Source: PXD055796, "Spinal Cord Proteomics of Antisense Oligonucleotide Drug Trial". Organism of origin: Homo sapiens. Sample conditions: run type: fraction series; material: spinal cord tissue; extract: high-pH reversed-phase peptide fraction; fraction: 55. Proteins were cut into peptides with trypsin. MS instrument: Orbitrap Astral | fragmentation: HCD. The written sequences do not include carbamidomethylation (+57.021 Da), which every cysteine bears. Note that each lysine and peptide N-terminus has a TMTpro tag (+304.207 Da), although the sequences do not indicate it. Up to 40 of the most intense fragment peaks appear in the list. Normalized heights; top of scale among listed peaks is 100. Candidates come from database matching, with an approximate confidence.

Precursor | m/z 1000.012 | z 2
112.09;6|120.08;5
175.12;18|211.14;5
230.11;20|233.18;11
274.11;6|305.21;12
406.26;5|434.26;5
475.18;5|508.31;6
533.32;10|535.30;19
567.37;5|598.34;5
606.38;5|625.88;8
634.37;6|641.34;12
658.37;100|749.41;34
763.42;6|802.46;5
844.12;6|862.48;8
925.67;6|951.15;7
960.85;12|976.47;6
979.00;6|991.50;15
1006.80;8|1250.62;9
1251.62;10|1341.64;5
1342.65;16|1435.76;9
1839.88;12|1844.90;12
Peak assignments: 175.12 y(1)+, 658.37 y(5)+, 1250.62 y(10)+, 406.26 b(1)+, 535.30 b(2)+, 634.37 b(3)+, 862.48 b(5)+, 1341.64 b(9)+, 641.34 y(5)-NH3+, 606.38 a(3)+, 991.50 precursor-NH3++, 211.14 internal-PL, 112.09 imm(R-NH3), 305.21 cleaved tag, 1251.62 y(10)+ M+1
Peptide: TEVDIYNSDPLICR
Conf.: 99%
Close rivals: -
Modified residues: only the fixed ones | Calculated monoisotopic mass: 1998.0053 Da | Protein: Monoglyceride lipase (MGLL, Q99685) | Taxon: Homo sapiens | Neutral mass: 1998.009 Da | Residues whose order the peaks leave open: Y6-D9, P10-C13